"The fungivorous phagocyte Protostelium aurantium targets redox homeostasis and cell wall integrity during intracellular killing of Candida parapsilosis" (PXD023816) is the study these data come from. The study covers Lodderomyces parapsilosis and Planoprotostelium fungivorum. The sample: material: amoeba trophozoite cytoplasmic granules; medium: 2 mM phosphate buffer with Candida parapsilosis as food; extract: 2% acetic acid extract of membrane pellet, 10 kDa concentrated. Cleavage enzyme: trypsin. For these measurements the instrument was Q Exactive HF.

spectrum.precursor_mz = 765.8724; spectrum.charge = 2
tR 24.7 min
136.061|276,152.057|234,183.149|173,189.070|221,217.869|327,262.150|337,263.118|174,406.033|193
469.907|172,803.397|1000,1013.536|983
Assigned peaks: y(8) 803.397, y(10) +PL 1013.536, b(2) +MG 189.070
Assignment: MGGQGSPLPGQSGTTR, tentative, 60%
Measured neutral mass: 1529.730 Da